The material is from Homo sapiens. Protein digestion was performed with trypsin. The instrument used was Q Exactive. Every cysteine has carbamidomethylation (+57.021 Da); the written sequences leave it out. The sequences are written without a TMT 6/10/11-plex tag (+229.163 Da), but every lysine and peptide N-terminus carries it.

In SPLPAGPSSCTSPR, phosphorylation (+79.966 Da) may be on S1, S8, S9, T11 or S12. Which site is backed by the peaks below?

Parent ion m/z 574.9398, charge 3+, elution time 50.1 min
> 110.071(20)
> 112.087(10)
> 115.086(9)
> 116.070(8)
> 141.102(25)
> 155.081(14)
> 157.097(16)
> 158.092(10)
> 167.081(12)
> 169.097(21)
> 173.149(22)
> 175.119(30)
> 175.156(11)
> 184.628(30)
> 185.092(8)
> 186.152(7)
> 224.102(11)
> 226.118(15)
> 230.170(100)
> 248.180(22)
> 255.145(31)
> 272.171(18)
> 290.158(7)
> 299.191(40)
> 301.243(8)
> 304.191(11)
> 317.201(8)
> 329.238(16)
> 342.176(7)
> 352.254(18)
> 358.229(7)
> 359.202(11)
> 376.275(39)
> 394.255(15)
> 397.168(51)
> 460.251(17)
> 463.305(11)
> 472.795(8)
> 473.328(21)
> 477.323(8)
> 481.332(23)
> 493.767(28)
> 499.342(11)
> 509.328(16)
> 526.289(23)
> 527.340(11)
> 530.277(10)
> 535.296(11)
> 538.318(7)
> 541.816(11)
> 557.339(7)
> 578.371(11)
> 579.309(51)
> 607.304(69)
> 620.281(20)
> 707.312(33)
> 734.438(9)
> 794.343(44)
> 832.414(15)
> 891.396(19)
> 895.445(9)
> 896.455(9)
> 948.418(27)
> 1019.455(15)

The site is S1: S(+79.97)PLPAGPSSCTSPR. The site that agrees with b1 at 397.168, b3 at 607.304 and y7 at 794.343 is S1 and not S8. Evidence: b1 at 397.168, b3 at 607.304 and y7 at 794.343. Fits S1. Does not fit S9. Evidence: b1 at 397.168, b3 at 607.304 and y7 at 794.343. Fits S1. Does not fit T11.

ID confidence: 99%
Marked peaks:
m/z 175.119: y1
m/z 272.171: y2
m/z 359.202: y3
m/z 460.251: y4
m/z 620.281: y5
m/z 707.312: y6
m/z 794.343: y7
m/z 891.396: y8
m/z 948.418: y9
m/z 1019.455: y10
m/z 397.168: b1
m/z 607.304: b3
m/z 832.414: b6
m/z 158.092: y1-NH3
m/z 255.145: y2-NH3
m/z 342.176: y3-NH3
m/z 509.328: b3-H3PO4
m/z 734.438: b6-H3PO4
m/z 579.309: a3
m/z 226.118: int. PAG
m/z 112.087: immonium R-NH3
m/z 230.170: intact tag